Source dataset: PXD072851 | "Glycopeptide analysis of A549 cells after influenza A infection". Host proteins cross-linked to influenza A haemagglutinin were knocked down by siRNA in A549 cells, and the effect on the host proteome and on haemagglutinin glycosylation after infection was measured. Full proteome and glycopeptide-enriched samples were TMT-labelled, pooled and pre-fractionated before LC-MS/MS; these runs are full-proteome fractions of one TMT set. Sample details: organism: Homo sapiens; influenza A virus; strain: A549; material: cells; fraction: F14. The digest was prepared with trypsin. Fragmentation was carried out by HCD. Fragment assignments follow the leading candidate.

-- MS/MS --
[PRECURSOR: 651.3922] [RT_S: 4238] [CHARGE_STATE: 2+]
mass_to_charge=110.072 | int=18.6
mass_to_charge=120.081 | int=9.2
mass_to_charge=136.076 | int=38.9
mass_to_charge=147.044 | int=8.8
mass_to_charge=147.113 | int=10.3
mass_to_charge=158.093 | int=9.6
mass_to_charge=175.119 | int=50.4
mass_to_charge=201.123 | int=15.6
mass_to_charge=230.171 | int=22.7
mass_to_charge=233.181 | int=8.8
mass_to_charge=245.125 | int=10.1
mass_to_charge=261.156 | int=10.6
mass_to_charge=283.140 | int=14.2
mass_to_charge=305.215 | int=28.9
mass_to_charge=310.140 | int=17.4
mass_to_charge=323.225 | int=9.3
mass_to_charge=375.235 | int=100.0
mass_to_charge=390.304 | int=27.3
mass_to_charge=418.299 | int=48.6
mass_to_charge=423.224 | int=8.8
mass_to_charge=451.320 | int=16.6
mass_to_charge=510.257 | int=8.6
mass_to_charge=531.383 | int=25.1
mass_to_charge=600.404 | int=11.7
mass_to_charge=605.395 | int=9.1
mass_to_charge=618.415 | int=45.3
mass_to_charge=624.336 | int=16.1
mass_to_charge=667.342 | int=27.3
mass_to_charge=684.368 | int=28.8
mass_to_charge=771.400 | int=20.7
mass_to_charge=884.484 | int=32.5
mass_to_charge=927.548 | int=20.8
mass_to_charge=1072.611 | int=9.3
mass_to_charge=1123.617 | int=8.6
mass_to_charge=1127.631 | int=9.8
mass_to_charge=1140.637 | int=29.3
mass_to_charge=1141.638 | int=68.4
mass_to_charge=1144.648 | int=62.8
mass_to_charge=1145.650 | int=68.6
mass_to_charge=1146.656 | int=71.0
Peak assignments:
y1 +R 175.119
y3 +IS 375.235
y6 +PPD 684.368
y7 +S 771.400
y8 +L 884.484
b1 +[TMTpro]-I 418.299
b2 +L 531.383
b3 +S 618.415
b6 +PPD 927.548
y1-NH3 158.093
y2-NH3 245.125
y6-NH3 667.342
b3-H2O 600.404
a1 390.304
int. LS 201.123
int. PPD 310.140
int. PPDI 423.224
int. PPDIS 510.257
whole tag 305.215
Ranking:
1) [TMTpro]-ILSPPDISR, probability 0.99
Formula: C52[13C]7H101N13[15N]2O17
Monoisotopic mass: 1300.7675 Da
Share of listed intensity explained: 51%
Bonds covered: 5 of 8
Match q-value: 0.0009
Source protein: E3 ubiquitin-protein ligase RNF213 (RNF213, Q63HN8)
Residues: 4409-4417
Species: Homo sapiens
Observed mass: 1300.770 Da
Residues the ladder does not order: P4-D6, I7-S8